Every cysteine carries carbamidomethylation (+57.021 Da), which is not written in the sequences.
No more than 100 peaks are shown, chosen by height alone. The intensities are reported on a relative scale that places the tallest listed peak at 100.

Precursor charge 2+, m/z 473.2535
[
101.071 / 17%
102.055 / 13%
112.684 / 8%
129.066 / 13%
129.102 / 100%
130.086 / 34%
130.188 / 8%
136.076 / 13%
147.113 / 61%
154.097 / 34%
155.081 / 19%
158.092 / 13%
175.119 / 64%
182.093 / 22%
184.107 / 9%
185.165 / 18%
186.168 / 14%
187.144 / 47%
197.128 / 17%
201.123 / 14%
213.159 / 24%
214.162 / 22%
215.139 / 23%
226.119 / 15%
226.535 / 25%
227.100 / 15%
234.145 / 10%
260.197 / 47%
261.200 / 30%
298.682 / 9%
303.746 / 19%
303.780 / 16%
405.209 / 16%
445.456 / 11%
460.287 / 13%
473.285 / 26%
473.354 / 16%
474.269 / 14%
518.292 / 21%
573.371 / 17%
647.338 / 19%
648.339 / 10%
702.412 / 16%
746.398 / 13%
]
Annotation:
y1 +R	175.119
y3 +TE	405.209
y4 +L	518.292
y5 +E	647.338
y6 +V	746.398
y1-NH3	158.092
b2-H2O	182.093
a1	101.071
imm. E	102.055
y5 M+1	648.339
Potential peptides:
- QAVELTER	99%
Mass error: -0.3 ppm; Cleavages seen: 5 of 7; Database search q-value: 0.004; Organism: Drosophila melanogaster; Measured neutral mass: 944.492 Da; Order not shown by the fragments: Q1-A2, T6-E7

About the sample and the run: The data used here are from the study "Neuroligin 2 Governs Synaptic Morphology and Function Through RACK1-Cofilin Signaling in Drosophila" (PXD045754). Sample species: Drosophila melanogaster. Protein cleavage by trypsin. Run on Q Exactive, fragmented with HCD.